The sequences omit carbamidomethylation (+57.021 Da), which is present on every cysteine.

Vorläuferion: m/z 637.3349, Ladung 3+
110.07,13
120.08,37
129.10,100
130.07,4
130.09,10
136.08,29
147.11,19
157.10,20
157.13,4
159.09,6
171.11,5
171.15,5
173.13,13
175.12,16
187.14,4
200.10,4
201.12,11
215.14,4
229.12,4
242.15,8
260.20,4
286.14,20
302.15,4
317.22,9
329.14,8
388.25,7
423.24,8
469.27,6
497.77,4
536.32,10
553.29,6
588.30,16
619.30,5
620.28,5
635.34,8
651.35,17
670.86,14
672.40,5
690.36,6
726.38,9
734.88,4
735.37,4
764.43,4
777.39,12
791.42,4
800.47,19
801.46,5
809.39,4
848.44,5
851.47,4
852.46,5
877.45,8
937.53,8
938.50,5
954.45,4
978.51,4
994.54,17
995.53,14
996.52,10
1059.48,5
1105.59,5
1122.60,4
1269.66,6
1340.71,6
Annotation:
H immonium: 110.07
F immonium: 120.08
a1+: 129.10
y1-NH3+: 130.09
y1+: 147.11
b1+: 157.10
GL internal: 171.11
QA internal: 200.10
DL-CO internal: 201.12
DL internal: 229.12
LQ internal: 242.15
y2+: 260.20
GDL internal: 286.14
y3+: 317.22
b3+: 329.14
y4+: 388.25
y10++: 469.27
y11++: 497.77
y12-NH3++: 553.29
y13++: 635.34
y14++: 670.86
y7+: 672.40
y15-NH3++: 726.38
y15++: 734.88
y16++: 791.42
y9+: 800.47
y18++: 877.45
y10+: 937.53
y11+: 994.54
y12-NH3+: 1105.59
y12+: 1122.60
y13+: 1269.66
y14+: 1340.71
Shortlist:
#1 (+43.01)-IGDLQAFQGHGAGNLAGLK - 80%
Measured neutral mass: 1908.983 Da

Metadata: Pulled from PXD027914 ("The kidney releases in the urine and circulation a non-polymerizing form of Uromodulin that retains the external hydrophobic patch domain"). Organism of origin: Homo sapiens. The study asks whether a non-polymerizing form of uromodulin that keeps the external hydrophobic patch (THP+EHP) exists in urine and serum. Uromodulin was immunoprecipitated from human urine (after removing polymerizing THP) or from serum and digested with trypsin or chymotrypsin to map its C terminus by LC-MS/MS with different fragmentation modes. Recorded for this sample: material: urine; method: Orbitrap Exploris 480, FAIMS 3 compensation voltages, 180 min gradient. Digest: trypsin. How were the ions fragmented? By HCD.